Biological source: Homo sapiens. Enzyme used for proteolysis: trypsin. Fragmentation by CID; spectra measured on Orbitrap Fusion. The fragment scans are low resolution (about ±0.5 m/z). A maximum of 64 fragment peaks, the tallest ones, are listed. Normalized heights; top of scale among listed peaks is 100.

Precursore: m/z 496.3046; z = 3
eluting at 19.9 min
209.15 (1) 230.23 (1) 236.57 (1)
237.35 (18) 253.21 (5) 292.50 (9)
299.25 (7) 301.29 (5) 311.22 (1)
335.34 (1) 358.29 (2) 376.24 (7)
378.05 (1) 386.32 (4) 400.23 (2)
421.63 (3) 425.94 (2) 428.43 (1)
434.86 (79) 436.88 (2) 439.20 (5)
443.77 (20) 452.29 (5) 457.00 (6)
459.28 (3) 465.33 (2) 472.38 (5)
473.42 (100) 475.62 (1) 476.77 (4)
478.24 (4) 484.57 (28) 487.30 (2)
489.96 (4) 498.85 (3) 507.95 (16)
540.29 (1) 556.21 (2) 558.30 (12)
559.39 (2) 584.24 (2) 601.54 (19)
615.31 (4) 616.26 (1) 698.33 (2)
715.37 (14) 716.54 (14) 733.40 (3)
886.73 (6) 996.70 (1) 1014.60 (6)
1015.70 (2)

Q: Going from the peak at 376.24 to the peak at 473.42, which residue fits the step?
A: The observed gap, 97.18, agrees with the residue mass of proline (P), 97.05.

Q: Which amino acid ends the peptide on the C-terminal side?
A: Lysine, written K.

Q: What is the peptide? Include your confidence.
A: [+229.1629]-QTVGTK[+42.0106]QPK[+229.1629]
How sure: very high
Competing matches: -

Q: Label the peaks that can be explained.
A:
ion	m/z
y2++	237.35
b4-H2O++	299.25
y3++	301.29
y1	376.24
y4++	386.32
b6-H2O++	434.86
b6++	443.77
b2	459.28
y6++	465.33
y2	473.42
b7-H2O++	498.85
b7++	507.95
b3	558.30
b3 isotope	559.39
y3	601.54
b4	615.31
b4 isotope	616.26
b6	886.73
b7	1014.60
b7 isotope	1015.70

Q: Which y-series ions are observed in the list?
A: y1, y2, y3, y4 and y6.

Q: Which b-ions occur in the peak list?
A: b2, b3, b4, b6 and b7.

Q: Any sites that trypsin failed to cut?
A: The peptide contains none.

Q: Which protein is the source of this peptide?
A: AF4/FMR2 family member 1 (AFF1, P51825), residues 598 to 606.